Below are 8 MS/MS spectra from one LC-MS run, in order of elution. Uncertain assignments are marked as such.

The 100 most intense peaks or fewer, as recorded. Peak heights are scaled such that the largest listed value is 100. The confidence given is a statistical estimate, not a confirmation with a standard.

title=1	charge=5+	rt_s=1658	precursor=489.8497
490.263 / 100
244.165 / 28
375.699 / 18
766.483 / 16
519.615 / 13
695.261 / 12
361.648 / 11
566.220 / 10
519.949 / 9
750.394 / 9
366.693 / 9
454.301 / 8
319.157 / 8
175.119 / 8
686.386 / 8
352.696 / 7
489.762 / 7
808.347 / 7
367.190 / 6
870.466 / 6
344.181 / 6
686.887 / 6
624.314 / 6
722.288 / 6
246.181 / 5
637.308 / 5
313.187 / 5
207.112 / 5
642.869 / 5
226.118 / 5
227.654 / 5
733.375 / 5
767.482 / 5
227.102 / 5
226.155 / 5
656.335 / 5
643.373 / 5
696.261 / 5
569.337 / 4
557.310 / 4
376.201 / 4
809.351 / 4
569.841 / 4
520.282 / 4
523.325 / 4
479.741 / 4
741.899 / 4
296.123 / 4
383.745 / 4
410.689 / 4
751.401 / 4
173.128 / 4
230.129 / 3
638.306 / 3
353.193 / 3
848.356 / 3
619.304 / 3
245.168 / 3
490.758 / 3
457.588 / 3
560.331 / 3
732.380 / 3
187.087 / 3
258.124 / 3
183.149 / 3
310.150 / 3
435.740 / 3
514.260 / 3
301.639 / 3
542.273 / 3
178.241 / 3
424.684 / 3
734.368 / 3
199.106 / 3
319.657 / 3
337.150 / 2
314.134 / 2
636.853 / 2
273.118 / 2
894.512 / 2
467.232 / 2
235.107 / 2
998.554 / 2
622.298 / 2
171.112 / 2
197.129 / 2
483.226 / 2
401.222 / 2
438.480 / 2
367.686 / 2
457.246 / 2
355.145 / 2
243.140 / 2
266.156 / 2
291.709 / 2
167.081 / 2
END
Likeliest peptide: KGGHSS[+79.9663]TLPESFENKPSKPIPK, 65%; or KGGHSST[+79.9663]LPESFENKPSKPIPK, 15%; or KGGHS[+79.9663]STLPESFENKPSKPIPK, 10%
The doubt is over which residue is modified.
Marked peaks, taking the likeliest candidate: {"226.118": "b3-NH3", "226.155": "y2-H2O", "227.654": "y4++", "244.165": "y2", "245.168": "y2 isotope", "296.123": "int(PES-H2O)", "313.187": "int(KPS)", "314.134": "int(PES)", "319.157": "b7-H3PO4++", "319.657": "b7-H3PO4++ isotope", "375.699": "b8-H3PO4++", "376.201": "b8-H3PO4++ isotope", "383.745": "y7++", "424.684": "b8++", "454.301": "y4", "467.232": "b5", "523.325": "int(PSKPI)", "560.331": "y10-H2O++", "569.337": "y10++", "569.841": "y10++ isotope", "637.308": "b7-H3PO4", "638.306": "b7-H3PO4 isotope", "642.869": "y11++", "643.373": "y11++ isotope", "686.386": "y12++", "686.887": "y12++ isotope", "741.899": "y13-H2O++", "750.394": "b8-H3PO4", "751.401": "b8-H3PO4 isotope", "766.483": "y7", "767.482": "y7 isotope"}

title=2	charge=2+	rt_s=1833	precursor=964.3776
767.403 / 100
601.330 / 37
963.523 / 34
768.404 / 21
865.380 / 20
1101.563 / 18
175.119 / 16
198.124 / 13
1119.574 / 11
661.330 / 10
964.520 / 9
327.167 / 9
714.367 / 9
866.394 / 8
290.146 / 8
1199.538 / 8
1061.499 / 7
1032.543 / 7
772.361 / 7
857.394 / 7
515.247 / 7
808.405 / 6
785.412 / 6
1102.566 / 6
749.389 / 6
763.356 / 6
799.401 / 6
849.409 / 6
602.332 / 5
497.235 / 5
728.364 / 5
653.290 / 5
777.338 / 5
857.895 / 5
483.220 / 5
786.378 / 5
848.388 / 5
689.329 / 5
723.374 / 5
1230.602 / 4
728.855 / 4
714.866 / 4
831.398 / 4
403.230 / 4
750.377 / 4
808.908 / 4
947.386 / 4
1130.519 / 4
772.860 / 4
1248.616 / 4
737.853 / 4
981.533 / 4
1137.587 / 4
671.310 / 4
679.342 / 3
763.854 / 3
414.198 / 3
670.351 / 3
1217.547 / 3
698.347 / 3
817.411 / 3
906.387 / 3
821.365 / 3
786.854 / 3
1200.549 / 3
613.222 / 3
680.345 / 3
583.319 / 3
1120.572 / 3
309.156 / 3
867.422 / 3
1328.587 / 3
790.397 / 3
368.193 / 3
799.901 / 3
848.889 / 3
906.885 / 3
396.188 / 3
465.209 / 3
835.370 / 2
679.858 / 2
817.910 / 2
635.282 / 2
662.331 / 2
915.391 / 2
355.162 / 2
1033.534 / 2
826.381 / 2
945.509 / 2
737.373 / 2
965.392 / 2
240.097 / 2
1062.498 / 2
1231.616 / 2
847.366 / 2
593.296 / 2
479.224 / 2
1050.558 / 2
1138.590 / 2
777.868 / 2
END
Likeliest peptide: T[+79.9663]SSKES[+79.9663]SPVPS[+79.9663]PTLDR, 35%; or TSS[+79.9663]KES[+79.9663]SPVPS[+79.9663]PTLDR, 25%; or TS[+79.9663]SKES[+79.9663]SPVPS[+79.9663]PTLDR, 20%; or T[+79.9663]SSKESS[+79.9663]PVPS[+79.9663]PTLDR, 5%
The doubt is over which residue is modified.
Marked peaks, taking the likeliest candidate: {"175.119": "y1", "290.146": "y2", "403.230": "y3", "515.247": "b5-H3PO4", "583.319": "y5-H2O", "601.330": "y5", "602.332": "y5 isotope", "613.222": "b5", "670.351": "y6-H3PO4", "737.853": "y13-H3PO4++", "767.403": "y7-H3PO4", "768.404": "y7-H3PO4 isotope", "847.366": "y7-H2O", "865.380": "y7", "915.391": "prec-H3PO4++", "1050.558": "y10-H3PO4", "1061.499": "y9", "1062.498": "y9 isotope", "1130.519": "y10-H2O", "1217.547": "y11-H3PO4"}

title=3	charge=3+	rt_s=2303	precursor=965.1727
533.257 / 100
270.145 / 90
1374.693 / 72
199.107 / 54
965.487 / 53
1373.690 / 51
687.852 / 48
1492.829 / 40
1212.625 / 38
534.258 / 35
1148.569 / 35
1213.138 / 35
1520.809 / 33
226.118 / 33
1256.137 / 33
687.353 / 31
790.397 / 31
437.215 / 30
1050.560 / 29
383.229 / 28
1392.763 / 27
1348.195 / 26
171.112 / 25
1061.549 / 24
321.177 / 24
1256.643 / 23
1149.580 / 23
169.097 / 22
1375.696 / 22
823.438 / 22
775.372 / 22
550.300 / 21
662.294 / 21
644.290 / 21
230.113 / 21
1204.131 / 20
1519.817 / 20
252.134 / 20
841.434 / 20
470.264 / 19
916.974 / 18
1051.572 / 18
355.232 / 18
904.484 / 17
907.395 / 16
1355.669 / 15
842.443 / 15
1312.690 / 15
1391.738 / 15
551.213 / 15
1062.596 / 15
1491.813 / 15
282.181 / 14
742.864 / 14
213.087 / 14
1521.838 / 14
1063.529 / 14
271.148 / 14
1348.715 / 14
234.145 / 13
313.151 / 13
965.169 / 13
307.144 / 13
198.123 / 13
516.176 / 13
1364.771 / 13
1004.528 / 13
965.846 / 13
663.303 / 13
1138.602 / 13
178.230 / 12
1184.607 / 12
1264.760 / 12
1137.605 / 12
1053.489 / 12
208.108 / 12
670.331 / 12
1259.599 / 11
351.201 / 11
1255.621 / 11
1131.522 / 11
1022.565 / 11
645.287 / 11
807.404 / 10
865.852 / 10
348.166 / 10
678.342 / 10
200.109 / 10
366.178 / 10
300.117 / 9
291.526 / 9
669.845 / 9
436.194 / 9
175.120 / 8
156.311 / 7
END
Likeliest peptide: TPALSPQ[+0.9840]RPLTTQQPQSGTLKEPDSSK, 90%
Marked peaks: {"169.097": "int(PA)", "171.112": "a2", "198.123": "int(QP-CO)", "199.107": "b2", "200.109": "b2 isotope", "213.087": "int(PD)", "226.118": "int(QP)", "230.113": "int(TQ)", "234.145": "y2", "252.134": "b3-H2O", "270.145": "b3", "271.148": "b3 isotope", "282.181": "int(PAL)", "300.117": "int(PDS)", "313.151": "int(PQS)", "321.177": "y3", "355.232": "a4", "383.229": "b4", "470.264": "b5", "533.257": "y5", "534.258": "y5 isotope", "644.290": "y6-H2O", "645.287": "y6-H2O isotope", "662.294": "y6", "663.303": "y6 isotope", "678.342": "b7-H2O", "687.353": "y13++", "687.852": "y13++ isotope", "742.864": "y14-NH3++", "790.397": "y7", "916.974": "b17++", "965.169": "prec+++", "1004.528": "y9", "1061.549": "y10", "1062.596": "b10", "1148.569": "y11", "1149.580": "y11 isotope", "1212.625": "y22++", "1213.138": "y22++ isotope", "1256.137": "y23++", "1256.643": "y23++ isotope", "1259.599": "y12-NH3", "1312.690": "y24++", "1348.195": "y25++", "1355.669": "y13-H2O", "1373.690": "y13", "1374.693": "y13 isotope", "1375.696": "y13 2nd isotope", "1392.763": "b13", "1520.809": "b14"}

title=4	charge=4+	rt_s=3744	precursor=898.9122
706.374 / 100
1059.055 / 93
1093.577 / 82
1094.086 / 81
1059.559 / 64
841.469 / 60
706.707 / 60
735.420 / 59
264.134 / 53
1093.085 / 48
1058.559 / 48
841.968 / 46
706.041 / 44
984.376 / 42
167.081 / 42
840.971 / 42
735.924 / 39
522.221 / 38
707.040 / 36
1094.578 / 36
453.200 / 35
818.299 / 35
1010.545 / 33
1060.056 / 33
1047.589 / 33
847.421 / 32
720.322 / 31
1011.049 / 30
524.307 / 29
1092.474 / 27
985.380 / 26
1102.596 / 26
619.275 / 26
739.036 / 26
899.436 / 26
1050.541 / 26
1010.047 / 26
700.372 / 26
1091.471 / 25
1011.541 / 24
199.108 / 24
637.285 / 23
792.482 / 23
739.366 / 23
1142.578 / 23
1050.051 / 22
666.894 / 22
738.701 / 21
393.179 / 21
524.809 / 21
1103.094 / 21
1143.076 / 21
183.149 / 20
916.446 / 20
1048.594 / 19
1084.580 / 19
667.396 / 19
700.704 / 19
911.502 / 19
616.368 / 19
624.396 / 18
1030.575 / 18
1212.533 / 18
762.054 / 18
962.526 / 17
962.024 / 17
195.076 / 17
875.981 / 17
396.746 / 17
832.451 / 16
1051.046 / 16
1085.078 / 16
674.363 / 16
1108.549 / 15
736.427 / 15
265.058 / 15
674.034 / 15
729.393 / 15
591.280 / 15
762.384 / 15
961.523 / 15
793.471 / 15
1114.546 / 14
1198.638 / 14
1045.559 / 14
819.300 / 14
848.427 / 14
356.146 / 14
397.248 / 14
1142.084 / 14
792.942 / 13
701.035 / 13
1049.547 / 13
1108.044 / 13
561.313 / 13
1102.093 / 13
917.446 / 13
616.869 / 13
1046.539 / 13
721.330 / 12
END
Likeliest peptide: TPS[+79.9663]PPEEPSPLPS[+79.9663]PTAS[+79.9663]PNHTLAPASPAPVRPR, 80%; or T[+79.9663]PSPPEEPSPLPS[+79.9663]PTAS[+79.9663]PNHTLAPASPAPVRPR, 5%; or TPS[+79.9663]PPEEPS[+79.9663]PLPSPTAS[+79.9663]PNHTLAPASPAPVRPR, 5%
The doubt is over which residue is modified.
Marked peaks, taking the likeliest candidate: {"199.108": "b2", "356.146": "int(PEE)", "396.746": "y7++", "397.248": "y7++ isotope", "453.200": "int(PPEE)", "524.307": "y10++", "524.809": "y10++ isotope", "591.280": "b6-H3PO4", "616.368": "y12++", "616.869": "y12++ isotope", "624.396": "y5", "637.285": "int(PPEEPS)", "666.894": "y13++", "667.396": "y13++ isotope", "720.322": "b7-H3PO4", "721.330": "b7-H3PO4 isotope", "735.420": "y14++", "735.924": "y14++ isotope", "736.427": "y14++ 2nd isotope", "792.482": "y7", "818.299": "b7", "819.300": "b7 isotope", "832.451": "y16-NH3++", "840.971": "y16++", "841.469": "y16++ isotope", "841.968": "y16++ 2nd isotope", "961.523": "y19-H3PO4++", "962.024": "y19-H3PO4++ isotope", "962.526": "y19-H3PO4++ 2nd isotope", "984.376": "b9-H2O", "985.380": "b9-H2O isotope", "1010.047": "y20-H3PO4++", "1010.545": "y20-H3PO4++ isotope", "1011.049": "y20-H3PO4++ 2nd isotope", "1030.575": "y10-NH3", "1114.546": "b11-H3PO4", "1142.084": "y22-H3PO4++", "1142.578": "y22-H3PO4++ isotope", "1143.076": "y22-H3PO4++ 2nd isotope", "1212.533": "b11"}

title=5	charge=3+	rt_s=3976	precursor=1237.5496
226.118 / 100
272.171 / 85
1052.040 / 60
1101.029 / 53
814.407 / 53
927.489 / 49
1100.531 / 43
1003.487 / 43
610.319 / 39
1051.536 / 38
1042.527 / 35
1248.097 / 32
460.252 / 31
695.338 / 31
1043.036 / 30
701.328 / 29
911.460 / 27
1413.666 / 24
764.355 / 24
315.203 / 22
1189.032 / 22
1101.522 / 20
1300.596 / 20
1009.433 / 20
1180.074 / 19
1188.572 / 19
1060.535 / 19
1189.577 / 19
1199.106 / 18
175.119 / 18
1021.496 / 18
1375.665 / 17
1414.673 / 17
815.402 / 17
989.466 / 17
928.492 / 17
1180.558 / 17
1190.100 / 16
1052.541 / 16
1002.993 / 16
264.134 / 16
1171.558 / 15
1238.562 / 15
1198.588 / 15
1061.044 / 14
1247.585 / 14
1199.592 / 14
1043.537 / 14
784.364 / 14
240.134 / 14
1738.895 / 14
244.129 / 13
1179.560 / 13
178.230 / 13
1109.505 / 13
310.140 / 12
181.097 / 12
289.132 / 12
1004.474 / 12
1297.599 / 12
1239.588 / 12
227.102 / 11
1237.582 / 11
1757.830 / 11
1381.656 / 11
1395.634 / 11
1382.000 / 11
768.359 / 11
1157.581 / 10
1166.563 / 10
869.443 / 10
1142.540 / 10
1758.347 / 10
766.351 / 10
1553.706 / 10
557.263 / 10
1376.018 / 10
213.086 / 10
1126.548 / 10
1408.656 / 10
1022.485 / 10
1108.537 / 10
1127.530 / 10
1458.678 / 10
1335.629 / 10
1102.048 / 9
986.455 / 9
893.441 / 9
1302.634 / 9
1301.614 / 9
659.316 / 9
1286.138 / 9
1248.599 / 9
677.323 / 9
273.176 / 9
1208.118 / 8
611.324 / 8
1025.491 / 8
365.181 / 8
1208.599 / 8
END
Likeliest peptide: EKS[+79.9663]PPDQSAVPNT[+79.9663]PPST[+79.9663]PVKLEEDLPQEPTSR, 45%; or EKS[+79.9663]PPDQSAVPNT[+79.9663]PPS[+79.9663]TPVKLEEDLPQEPTSR, 25%; or EKSPPDQS[+79.9663]AVPNT[+79.9663]PPST[+79.9663]PVKLEEDLPQEPTSR, 10%; or EKSPPDQS[+79.9663]AVPNT[+79.9663]PPS[+79.9663]TPVKLEEDLPQEPTSR, 5%
The doubt is over which residue is modified.
Marked peaks, taking the likeliest candidate: {"175.119": "y1", "240.134": "b2-H2O", "310.140": "int(PPD)", "460.252": "y4", "764.355": "b7-H3PO4", "814.407": "y7", "869.443": "y15++", "927.489": "y8", "928.492": "y8 isotope", "1003.487": "y17++", "1021.496": "b10-H3PO4", "1025.491": "y9-NH3", "1042.527": "y9", "1043.537": "y9 isotope", "1051.536": "y19-H3PO4++", "1052.040": "y19-H3PO4++ isotope", "1052.541": "y19-H3PO4++ 2nd isotope", "1100.531": "y19++", "1101.029": "y19++ isotope", "1101.522": "y19++ 2nd isotope", "1171.558": "y10", "1247.585": "y22-H3PO4++", "1300.596": "y11", "1381.656": "y24++", "1413.666": "y12", "1414.673": "y12 isotope"}

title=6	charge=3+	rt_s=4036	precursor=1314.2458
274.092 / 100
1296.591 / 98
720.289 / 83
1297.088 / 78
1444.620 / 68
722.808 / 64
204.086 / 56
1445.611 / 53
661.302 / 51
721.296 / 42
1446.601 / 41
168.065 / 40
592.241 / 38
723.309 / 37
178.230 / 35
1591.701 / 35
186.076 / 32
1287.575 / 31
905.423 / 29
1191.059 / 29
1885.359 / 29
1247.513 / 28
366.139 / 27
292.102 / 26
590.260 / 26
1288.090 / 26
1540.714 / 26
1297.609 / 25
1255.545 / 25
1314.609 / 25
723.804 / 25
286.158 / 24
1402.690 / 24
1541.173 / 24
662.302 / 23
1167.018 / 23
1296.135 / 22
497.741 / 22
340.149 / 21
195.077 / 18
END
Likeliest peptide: MSLEFATGDSTQPNGGLSHTGT[+79.9663]PKPPGVQMDQPC[+57.0215]C[+57.0215]R isolated at M+2, 40%; or MS[+79.9663]LEFATGDSTQPNGGLSHTGTPKPPGVQMDQPC[+57.0215]C[+57.0215]R isolated at M+2, 10%
The doubt is over which residue is modified.
Marked peaks, taking the likeliest candidate: {"590.260": "b5-H2O", "592.241": "y4", "661.302": "b6-H2O", "662.302": "b6-H2O isotope", "720.289": "y5", "721.296": "y5 isotope", "722.808": "y12++", "723.309": "y12++ isotope", "723.804": "y12++ 2nd isotope", "905.423": "y16-H3PO4++", "1287.575": "y23++", "1296.135": "b26-H3PO4++", "1296.591": "b25++", "1297.088": "b25++ isotope", "1444.620": "y12", "1445.611": "y12 isotope"}

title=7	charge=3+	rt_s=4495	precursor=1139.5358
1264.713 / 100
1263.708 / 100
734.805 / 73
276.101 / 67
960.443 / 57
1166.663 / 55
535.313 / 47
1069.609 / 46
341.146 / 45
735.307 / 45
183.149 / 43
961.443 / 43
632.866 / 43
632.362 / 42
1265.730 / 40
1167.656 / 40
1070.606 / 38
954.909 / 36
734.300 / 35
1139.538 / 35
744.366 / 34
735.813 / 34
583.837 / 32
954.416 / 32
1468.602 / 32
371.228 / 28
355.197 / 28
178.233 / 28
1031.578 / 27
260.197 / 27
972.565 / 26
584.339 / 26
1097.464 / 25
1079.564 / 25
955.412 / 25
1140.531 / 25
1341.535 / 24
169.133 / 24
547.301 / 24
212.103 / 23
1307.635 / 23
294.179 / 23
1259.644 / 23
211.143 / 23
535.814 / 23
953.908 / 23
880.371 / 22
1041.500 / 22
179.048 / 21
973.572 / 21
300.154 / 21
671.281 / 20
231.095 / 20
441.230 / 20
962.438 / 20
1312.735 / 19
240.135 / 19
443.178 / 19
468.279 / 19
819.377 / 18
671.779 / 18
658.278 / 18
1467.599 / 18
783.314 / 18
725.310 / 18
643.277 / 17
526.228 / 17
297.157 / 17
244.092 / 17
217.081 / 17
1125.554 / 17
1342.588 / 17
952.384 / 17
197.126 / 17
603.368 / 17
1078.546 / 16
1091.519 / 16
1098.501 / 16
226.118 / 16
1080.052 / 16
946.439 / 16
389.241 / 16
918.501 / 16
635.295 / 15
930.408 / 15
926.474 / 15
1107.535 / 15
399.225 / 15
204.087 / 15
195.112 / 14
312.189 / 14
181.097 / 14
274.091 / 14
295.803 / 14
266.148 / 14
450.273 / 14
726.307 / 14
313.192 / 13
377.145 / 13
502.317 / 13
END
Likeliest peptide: FPVREDLS[+79.9663]DVTDEDTGPAQPPPPSKLPGAFR isolated at M+1, 80%
Marked peaks: {"226.118": "int(GPA)", "297.157": "int(PAQ)", "535.313": "y10++", "535.814": "y10++ isotope", "547.301": "y5", "583.837": "y11++", "584.339": "y11++ isotope", "632.362": "y12++", "632.866": "y12++ isotope", "744.366": "b6", "783.314": "b13-H2O++", "926.474": "b8-H3PO4", "972.565": "y9", "973.572": "y9 isotope", "1041.500": "b9-H3PO4", "1069.609": "y10", "1070.606": "y10 isotope", "1166.663": "y11", "1263.708": "y12", "1264.713": "y12 isotope"}

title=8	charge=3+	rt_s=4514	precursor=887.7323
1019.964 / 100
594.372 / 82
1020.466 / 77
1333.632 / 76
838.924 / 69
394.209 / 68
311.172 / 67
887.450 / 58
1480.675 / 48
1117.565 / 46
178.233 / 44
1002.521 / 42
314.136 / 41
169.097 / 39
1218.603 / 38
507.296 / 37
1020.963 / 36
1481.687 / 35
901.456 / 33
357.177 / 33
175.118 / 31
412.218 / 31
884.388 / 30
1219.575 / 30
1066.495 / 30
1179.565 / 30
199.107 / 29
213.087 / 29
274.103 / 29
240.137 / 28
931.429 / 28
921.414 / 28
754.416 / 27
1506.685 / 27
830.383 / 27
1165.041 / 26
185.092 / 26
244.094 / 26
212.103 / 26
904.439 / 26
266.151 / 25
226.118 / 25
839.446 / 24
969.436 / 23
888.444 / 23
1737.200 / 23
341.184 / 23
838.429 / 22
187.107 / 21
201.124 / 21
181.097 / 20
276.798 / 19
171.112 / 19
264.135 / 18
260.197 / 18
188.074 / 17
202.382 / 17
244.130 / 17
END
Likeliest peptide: SLQT[+79.9663]LPTDSSAFDTDTFC[+57.0215]PPRPK, 60%; or S[+79.9663]LQTLPTDSSAFDTDTFC[+57.0215]PPRPK, 35%
The doubt is over which residue is modified.
Marked peaks, taking the likeliest candidate: {"201.124": "b2", "311.172": "b3-H2O", "314.136": "int(PTD)", "412.218": "b4-H3PO4", "594.372": "y5", "754.416": "y6", "838.429": "b8-H3PO4", "901.456": "y7", "1002.521": "y8", "1019.964": "y18++", "1020.466": "y18++ isotope", "1020.963": "y18++ 2nd isotope", "1117.565": "y9", "1218.603": "y10", "1333.632": "y11", "1480.675": "y12", "1481.687": "y12 isotope"}

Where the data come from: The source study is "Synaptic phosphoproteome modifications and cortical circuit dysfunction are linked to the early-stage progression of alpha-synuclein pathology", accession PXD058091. The sample material stems from Mus musculus. The sample: strain: C57; material: sensorimotor cortex homogenate; treatment: alpha-synuclein preformed fibrils; time: 3 months post-injection; extract: phosphopeptide enrichment (PolyMAC). The digesting enzyme was trypsin. The peptide ions were fragmented by HCD; the mass spectrometer was Orbitrap Fusion Lumos.